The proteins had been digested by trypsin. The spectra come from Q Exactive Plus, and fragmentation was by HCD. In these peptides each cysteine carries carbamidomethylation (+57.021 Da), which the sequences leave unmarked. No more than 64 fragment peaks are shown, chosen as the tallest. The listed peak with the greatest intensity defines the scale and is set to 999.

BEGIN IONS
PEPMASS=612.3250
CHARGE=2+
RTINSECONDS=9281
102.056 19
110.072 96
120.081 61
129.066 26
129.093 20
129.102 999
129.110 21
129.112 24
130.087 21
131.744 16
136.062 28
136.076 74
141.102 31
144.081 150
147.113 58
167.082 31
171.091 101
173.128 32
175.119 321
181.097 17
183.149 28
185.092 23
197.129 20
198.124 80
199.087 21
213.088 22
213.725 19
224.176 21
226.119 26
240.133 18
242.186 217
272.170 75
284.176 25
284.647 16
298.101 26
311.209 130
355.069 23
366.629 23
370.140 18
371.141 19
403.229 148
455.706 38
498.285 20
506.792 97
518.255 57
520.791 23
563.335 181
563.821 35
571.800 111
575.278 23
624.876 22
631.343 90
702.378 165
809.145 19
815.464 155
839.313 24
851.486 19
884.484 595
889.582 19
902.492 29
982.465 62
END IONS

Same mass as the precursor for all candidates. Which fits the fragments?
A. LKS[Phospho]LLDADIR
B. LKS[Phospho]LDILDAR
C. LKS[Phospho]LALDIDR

LKS[Phospho]LALDIDR (C).

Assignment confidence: 99%
What each peak is:
129.112,Imm-R
175.119,y(1)
224.176,b(2)-H2O
242.186,b(2)
311.209,b(3)-H3PO4
403.229,y(3)
506.792,y(9)-H3PO4 2+
518.255,y(4)
563.335,p-H3PO4 2+
631.343,y(5)
702.378,y(6)
815.464,y(7)
884.484,y(8)-H3PO4
982.465,y(8)